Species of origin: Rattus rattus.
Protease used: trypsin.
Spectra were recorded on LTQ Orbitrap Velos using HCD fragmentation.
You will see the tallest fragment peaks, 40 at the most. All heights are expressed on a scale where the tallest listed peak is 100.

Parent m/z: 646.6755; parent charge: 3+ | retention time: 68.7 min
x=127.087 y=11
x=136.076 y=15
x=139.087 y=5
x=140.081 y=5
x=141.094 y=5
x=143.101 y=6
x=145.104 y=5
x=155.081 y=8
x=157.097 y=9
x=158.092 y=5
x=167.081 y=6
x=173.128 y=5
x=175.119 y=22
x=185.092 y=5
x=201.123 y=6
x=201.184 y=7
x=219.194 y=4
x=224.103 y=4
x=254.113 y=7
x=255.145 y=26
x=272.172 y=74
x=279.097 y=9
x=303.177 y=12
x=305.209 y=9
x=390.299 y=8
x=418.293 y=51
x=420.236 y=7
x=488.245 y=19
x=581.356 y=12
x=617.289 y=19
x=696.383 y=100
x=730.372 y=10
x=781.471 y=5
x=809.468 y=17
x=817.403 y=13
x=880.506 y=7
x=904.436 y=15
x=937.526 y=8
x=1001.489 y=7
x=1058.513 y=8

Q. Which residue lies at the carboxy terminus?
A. Arginine, symbol R.

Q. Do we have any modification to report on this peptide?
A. Yes; an iTRAQ 8-plex tag on the N-terminus.

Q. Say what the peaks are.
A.
175.119,y1 +R
272.172,y2 +P
488.245,y4 +SE
617.289,y5 +E
730.372,y6 +L
817.403,y7 +S
904.436,y8 +S
1001.489,y9 +P
1058.513,y10 +G
418.293,b1 +(itraq8)-L
581.356,b2 +Y
696.383,b3 +D
809.468,b4 +L
880.506,b5 +A
937.526,b6 +G
158.092,y1-NH3
255.145,y2-NH3
390.299,a1
781.471,a4
127.087,internal GP-CO
155.081,internal GP
157.097,internal PS-CO
167.081,internal PS-H2O
173.128,internal SL-CO
185.092,internal PS
201.123,internal SL
279.097,internal YD
136.076,imm Y
305.209,cleaved tag

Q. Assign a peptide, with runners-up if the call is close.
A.
- (itraq8)-LYDLAGPSSLESEPR, probability 99%

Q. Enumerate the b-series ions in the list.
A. b1, b2, b3, b4, b5 and b6.

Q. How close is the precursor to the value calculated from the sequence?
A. Calculated m/z 646.6756 implies an error of -0.1 ppm.